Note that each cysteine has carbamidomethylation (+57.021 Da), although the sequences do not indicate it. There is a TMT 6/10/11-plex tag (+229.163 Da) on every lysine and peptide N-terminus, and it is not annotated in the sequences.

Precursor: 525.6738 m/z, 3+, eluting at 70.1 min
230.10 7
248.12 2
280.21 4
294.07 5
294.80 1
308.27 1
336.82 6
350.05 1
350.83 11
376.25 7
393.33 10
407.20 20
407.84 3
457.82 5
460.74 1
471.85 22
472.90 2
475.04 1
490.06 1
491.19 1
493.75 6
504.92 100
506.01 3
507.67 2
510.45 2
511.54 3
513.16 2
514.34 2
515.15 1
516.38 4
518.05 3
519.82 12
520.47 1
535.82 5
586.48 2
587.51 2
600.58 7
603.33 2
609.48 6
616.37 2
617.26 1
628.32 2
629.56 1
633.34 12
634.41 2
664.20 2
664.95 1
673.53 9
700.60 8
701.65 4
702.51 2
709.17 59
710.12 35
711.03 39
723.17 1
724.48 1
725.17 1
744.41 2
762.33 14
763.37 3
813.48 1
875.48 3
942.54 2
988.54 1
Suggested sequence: KLIEQEK [highly likely]
PTMs: only the fixed ones; Formula: C63[13C]12H130N13[15N]3O19; Monoisotopic mass: 1574.0012 Da; Error: -1.0 ppm; Cleavages seen: 6 of 6; Measured neutral mass: 1574.000 Da
Peak assignments:
230.10 7 unknown
248.12 2 unknown
280.21 4 unknown
294.07 5 unknown
294.80 1 unknown
308.27 1 unknown
336.82 6 unknown
350.05 1 unknown
350.83 11 b(2)++
376.25 7 y(1)
393.33 10 unknown
407.20 20 b(3)++
407.84 3 unknown
457.82 5 unknown
460.74 1 unknown
471.85 22 b(4)++
472.90 2 unknown
475.04 1 unknown
490.06 1 unknown
491.19 1 unknown
493.75 6 unknown
504.92 100 y(2)
506.01 3 y(2) iso1
507.67 2 unknown
510.45 2 unknown
511.54 3 unknown
513.16 2 unknown
514.34 2 unknown
515.15 1 unknown
516.38 4 unknown
518.05 3 unknown
519.82 12 prec-H2O+++
520.47 1 unknown
535.82 5 b(5)++
586.48 2 unknown
587.51 2 b(1)
600.58 7 b(6)++
603.33 2 unknown
609.48 6 unknown
616.37 2 unknown
617.26 1 unknown
628.32 2 unknown
629.56 1 unknown
633.34 12 y(3)
634.41 2 y(3) iso1
664.20 2 unknown
664.95 1 unknown
673.53 9 unknown
700.60 8 b(2)
701.65 4 b(2) iso1
702.51 2 unknown
709.17 59 unknown
710.12 35 unknown
711.03 39 unknown
723.17 1 unknown
724.48 1 unknown
725.17 1 unknown
744.41 2 y(4)-H2O
762.33 14 y(4)
763.37 3 y(4) iso1
813.48 1 unknown
875.48 3 y(5)
942.54 2 unknown
988.54 1 unknown

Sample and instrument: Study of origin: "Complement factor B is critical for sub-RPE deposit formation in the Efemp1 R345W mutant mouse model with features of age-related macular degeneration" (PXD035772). Taxon: Mus musculus. The protease here was trypsin. The instrument was Orbitrap Fusion Lumos, and the fragmentation method was CID. Fragment masses are of low resolution, good to about 0.5 m/z.